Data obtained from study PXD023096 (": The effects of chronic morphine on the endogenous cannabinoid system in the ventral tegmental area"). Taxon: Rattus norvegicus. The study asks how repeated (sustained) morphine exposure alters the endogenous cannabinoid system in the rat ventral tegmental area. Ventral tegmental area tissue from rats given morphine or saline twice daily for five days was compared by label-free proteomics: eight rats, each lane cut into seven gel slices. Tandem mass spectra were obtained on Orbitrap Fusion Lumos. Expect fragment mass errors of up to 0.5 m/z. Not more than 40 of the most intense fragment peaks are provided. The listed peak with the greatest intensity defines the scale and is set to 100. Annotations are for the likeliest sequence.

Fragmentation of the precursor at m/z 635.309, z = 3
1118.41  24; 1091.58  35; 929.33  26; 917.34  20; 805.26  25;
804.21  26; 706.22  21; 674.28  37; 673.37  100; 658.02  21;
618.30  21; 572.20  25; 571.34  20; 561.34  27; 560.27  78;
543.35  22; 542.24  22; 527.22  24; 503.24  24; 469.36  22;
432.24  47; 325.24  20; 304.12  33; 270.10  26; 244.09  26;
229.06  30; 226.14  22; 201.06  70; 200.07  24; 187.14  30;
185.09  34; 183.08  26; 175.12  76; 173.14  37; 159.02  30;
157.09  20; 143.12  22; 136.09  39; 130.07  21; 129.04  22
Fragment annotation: y1 +R 175.12, y3(2+) +GI 173.14, y4 +S 432.24, y5 +Q 560.27, y6 +L 673.37, b2 +RF 304.12, b4 +S[Phospho]M[Oxidation] 618.30, b6 +EG 804.21, b7 +I 917.34, b9 +SN 1118.41, y1-18 157.09, y2-18 270.10, y5-17 543.35, b3-98(2+) 187.14, b5-98(2+) 325.24, b6-98 706.22, a1 129.04, y5 13C 561.34, y6 13C 674.28
ID: RFS[Phospho]M[Oxidation]EGISNILQSGIR
Probability: 0.99
Mods: phosphorylation on S3 and oxidation on M4 | Molecular formula: C77H131N24O28PS | Share of listed intensity explained: 54% | Bonds covered: 10 of 15 | Source protein: Fasciculation and elongation protein zeta-1 (Fez1, P97577) | Protein positions: 315-330 | Organism: Rattus norvegicus | Observed mass: 1902.905 Da | Residues the ladder does not order: R1-F2, S3-M4, E5-G6, S8-N9, G14-I15